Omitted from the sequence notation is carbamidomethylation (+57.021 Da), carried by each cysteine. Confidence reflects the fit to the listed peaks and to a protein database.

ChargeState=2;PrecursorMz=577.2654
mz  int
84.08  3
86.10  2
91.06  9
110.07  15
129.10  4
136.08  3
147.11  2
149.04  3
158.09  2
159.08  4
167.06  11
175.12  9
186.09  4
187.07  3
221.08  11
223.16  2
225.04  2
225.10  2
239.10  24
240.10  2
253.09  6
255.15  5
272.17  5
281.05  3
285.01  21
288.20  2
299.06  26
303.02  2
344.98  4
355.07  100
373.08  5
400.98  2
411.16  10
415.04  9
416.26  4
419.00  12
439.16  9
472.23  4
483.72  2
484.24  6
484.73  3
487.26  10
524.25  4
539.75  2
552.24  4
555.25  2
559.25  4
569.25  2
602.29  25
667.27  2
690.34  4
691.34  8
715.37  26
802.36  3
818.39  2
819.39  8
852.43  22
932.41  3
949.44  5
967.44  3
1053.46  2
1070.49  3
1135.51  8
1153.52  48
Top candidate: GEDHIN[+0.9840]NTPR
Chance of being right: 99%
Modified residues: deamidation on N6 | Monoisotopic mass: 1152.5160 Da | Error: +0.2 ppm | Matched intensity: 39% | Bonds covered: 7 of 9 | Source protein: Glutamate--tRNA ligase (gltX, A0A4Q2EBA6) | Residues: 200-209
Ion assignments: 86.10 is Imm-L/I; 110.07 is Imm-H; 158.09 is y1-NH3; 159.08 is a2; 175.12 is y1; 187.07 is b2; 255.15 is y2-NH3; 272.17 is y2; 411.16 is a4; 439.16 is b4; 484.24 is y8²⁺; 487.26 is y4; 524.25 is a5; 539.75 is y9-H2O²⁺; 552.24 is b5; 602.29 is y5; 667.27 is b6; 715.37 is y6; 852.43 is y7; 1153.52 is parent

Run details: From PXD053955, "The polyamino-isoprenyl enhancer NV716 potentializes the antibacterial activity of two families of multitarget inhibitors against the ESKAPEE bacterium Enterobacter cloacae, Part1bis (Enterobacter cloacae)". The sample under study is from Enterobacter cloacae. Recorded for this sample: strain: ATCC 23355; material: cell lysate; extract: streptavidin enrichment of click-labelled proteins. The sample was digested using trypsin. The mass spectrometer was Q Exactive Plus. The peak lists were processed by MaxQuant, which moves fragments of known charge to their 1+ m/z.